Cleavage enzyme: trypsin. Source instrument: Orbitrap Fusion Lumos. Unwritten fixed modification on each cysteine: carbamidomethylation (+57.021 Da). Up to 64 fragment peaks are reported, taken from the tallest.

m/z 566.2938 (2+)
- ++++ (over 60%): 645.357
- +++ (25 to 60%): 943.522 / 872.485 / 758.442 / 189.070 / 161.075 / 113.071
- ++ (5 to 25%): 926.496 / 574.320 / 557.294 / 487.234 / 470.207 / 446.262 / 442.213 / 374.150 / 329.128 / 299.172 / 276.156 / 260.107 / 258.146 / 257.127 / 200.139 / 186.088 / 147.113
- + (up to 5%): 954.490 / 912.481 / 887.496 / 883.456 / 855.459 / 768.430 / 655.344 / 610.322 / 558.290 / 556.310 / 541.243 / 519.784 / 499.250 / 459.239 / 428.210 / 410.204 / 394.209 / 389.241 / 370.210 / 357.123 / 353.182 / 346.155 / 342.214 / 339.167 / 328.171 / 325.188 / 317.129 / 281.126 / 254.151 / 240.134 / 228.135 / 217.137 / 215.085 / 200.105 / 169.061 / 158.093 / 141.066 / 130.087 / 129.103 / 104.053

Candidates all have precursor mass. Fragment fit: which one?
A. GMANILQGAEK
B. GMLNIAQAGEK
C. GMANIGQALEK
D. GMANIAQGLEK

D, that is, GMANIAQGLEK. The b and y ions that match come to 10 for A, 4 for B, 11 for C and 13 for D.

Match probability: 99%
Assignments: 104.053 is immonium M | 129.103 is y1-H2O | 130.087 is y1-NH3 | 147.113 is y1 | 158.093 is internal AN-CO | 161.075 is a2 | 186.088 is internal AN | 189.070 is b2 | 200.105 is internal AQ | 200.139 is internal NI-CO | 228.135 is internal NI | 257.127 is internal AQG | 258.146 is y2-H2O | 260.107 is b3 | 276.156 is y2 | 299.172 is internal ANI | 317.129 is internal MAN | 346.155 is a4 | 357.123 is b4-NH3 | 370.210 is internal ANIA | 374.150 is b4 | 389.241 is y3 | 446.262 is y4 | 459.239 is a5 | 470.207 is b5-NH3 | 487.234 is b5 | 541.243 is b6-NH3 | 556.310 is y5-H2O | 557.294 is prec-H2O++ | 574.320 is y5 | 645.357 is y6 | 758.442 is y7 | 855.459 is y8-NH3 | 872.485 is y8 | 926.496 is y9-NH3 | 943.522 is y9